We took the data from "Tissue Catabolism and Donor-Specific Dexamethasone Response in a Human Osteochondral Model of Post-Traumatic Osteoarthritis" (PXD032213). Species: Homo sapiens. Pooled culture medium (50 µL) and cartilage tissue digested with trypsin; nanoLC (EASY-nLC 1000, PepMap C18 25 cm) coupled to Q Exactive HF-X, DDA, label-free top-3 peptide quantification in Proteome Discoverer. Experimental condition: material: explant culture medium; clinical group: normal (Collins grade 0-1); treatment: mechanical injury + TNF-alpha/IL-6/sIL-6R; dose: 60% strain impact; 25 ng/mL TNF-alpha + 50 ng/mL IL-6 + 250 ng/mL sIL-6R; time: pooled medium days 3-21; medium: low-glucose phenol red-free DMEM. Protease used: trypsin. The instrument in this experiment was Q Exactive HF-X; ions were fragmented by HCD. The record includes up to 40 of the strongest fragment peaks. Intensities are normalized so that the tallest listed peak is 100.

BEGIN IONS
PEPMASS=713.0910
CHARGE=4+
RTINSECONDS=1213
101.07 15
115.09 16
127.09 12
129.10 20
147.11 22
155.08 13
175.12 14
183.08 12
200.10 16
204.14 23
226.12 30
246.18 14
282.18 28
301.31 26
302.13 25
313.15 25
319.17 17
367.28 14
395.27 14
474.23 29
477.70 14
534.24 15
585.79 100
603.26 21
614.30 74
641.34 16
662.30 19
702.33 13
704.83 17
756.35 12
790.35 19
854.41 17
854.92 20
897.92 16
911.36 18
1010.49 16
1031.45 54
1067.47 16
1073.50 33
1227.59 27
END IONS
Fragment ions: a1 (101.07), y1-H2O (129.10), y1 (147.11), b2-NH3 (183.08), b2 (200.10), y2 (204.14), y3-NH3 (302.13), int(PQS) (313.15), y3 (319.17), b5 (603.26), y12-H2O²⁺ (662.30), b6 (702.33), y14²⁺ (756.35), y16²⁺ (854.41), y17²⁺ (897.92), y8 (911.36), y19²⁺ (1010.49)
Sequences that fit:
#1 QAQQM[Oxidation]VQPQSPVAVSQSKPGC[Carbamidomethyl]YDN[Deamidated]GK - 90%
Molecular formula: C118H189N35O43S2
Error: +8.0 ppm
Share of listed intensity explained: 33%
Bonds covered: 11 of 25
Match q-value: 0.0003
Protein match: Fibronectin (FN1, P02751)
Organism: Homo sapiens